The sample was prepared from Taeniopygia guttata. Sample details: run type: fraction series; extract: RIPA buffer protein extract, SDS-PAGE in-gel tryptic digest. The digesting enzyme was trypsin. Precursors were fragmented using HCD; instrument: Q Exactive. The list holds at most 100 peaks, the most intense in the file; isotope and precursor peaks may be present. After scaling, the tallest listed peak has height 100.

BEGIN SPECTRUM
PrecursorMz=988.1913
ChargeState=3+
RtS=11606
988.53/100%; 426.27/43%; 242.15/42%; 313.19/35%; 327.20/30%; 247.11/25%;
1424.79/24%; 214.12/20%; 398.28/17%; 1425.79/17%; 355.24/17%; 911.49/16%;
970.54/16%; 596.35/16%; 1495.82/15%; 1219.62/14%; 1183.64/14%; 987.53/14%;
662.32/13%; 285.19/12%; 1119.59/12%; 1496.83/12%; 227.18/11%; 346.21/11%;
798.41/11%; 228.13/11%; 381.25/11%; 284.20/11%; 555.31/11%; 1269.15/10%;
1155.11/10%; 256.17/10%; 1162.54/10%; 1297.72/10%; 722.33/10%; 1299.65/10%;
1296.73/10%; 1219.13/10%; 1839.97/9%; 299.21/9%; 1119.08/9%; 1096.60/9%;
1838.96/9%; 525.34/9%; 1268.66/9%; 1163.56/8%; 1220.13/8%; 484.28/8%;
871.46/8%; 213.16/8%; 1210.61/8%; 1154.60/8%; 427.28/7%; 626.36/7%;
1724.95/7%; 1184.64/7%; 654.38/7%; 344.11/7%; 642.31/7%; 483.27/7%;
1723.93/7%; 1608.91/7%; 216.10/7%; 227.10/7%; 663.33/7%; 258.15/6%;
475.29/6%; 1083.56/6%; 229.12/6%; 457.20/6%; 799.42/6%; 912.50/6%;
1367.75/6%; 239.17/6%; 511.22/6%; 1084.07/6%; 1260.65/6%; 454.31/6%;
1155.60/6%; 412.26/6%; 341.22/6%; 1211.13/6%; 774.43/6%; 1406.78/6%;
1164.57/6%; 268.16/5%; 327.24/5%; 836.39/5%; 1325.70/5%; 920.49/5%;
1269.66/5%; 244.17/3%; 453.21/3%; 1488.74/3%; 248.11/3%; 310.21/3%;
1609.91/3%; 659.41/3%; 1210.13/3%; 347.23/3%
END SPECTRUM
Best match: VAAALVEAANNVDDLAGALSK[+58.0055]LSDLHAQK
Confidence: 60%
Marked peaks:
mz,ion
346.21,y3
483.27,y4
596.35,y5
798.41,y7
911.49,y8
1297.72,y11
1325.70,y25++
242.15,b3
313.19,b4
426.27,b5
525.34,b6
654.38,b7
258.15,y2-NH3
1210.61,y23-H2O++
1260.65,y24-NH3++
285.19,a4
398.28,a5
214.12,AAA internal
256.17,AAL internal
284.20,ALV internal
327.20,AAAL internal
355.24,AALV internal
453.21,SDLH internal
427.28,b5 iso1
799.42,y7 iso1
912.50,y8 iso1